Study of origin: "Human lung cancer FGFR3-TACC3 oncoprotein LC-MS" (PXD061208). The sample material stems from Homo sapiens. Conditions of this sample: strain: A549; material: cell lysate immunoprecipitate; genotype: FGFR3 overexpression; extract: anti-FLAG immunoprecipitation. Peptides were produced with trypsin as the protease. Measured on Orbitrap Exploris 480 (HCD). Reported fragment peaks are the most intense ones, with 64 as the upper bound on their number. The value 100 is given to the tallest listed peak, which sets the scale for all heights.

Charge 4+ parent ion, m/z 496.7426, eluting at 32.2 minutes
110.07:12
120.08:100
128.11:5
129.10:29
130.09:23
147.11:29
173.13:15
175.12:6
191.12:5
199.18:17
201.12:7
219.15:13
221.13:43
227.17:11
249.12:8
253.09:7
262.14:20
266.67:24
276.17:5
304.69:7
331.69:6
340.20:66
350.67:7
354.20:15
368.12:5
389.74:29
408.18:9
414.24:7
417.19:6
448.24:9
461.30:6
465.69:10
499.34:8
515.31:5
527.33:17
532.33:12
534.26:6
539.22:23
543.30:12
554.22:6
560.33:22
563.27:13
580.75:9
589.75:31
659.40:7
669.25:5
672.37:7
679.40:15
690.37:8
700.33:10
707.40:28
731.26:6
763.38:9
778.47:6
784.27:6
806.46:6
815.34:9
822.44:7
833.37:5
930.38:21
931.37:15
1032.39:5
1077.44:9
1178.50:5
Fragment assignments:
147.11	y1 +K
262.14	y2 +D
448.24	y4 +SV
563.27	y5 +D
700.33	y6 +H
350.67	y6^2
815.34	y7 +D
408.18	y7^2
930.38	y8 +D
465.69	y8^2
1077.44	y9 +F
539.22	y9^2
1178.50	y10 +T
589.75	y10^2
560.33	b5
707.40	b6 +F
354.20	b6^2
806.46	b7 +V
129.10	y1-H2O
130.09	y1-NH3
580.75	y10-H2O^2
543.30	b5-NH3
690.37	b6-NH3
532.33	a5
679.40	a6
778.47	a7
173.13	internal VT-CO
201.12	internal VT
221.13	internal TF-CO
249.12	internal TF
253.09	internal DH
368.12	internal DDH
110.07	immonium H
120.08	immonium F
Best candidate: KRGFAFVTFDDHDSVDK
Estimated probability: 99%
Modified residues: none; Molecular formula: C89H130N24O28; Calculated monoisotopic mass: 1982.9486 Da; Precursor mass error: -3.7 ppm; Share of listed intensity explained: 64%; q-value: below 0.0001; Residues whose order the peaks leave open: K1-A5, S14-V15